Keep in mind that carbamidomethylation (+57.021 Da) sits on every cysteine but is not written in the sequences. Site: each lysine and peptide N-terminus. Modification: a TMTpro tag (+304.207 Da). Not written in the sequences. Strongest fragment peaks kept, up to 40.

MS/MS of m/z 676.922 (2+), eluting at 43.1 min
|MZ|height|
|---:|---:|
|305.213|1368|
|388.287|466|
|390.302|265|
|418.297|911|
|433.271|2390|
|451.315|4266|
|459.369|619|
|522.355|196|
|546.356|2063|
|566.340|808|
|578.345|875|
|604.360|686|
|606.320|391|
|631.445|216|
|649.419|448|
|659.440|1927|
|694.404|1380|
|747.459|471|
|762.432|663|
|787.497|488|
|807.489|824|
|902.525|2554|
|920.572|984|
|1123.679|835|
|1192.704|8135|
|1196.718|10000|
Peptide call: IQIGADK (98%)
Modified residues: only the fixed ones
Molecular formula: C48[13C]14H107N11[15N]4O17
Calculated mass: 1351.8320 Da
Share of listed intensity explained: 39%
Bond coverage: 5 of 6
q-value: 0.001
Protein: Collagen alpha-5(VI) chain (COL6A5, A8TX70)
Residues: 658-664
Protein's organism: Homo sapiens
Neutral mass: 1351.829 Da
Residues whose order the peaks leave open: G4-A5
Peak identities:
y1 +K 451.32
y2 +D 566.34
y4 +GA 694.40
y5 +I 807.49
b1 +I 418.30
b2 +Q 546.36
b3 +I 659.44
b5 +GA 787.50
b6 +D 902.53
a1 390.30
a3 631.45
intact tag 305.21

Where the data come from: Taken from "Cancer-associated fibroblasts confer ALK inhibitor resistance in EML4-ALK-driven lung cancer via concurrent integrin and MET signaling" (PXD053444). Origin (species): Homo sapiens. Conditions of this sample: run type: fraction series; extract: whole proteome (no phospho-enrichment); tmt channels: vehicle (DMSO) or ALK inhibitor (AL1), monoculture or coculture with fibroblasts, 4 replicates each; fraction: 17. Enzyme: trypsin. Source instrument: Q Exactive.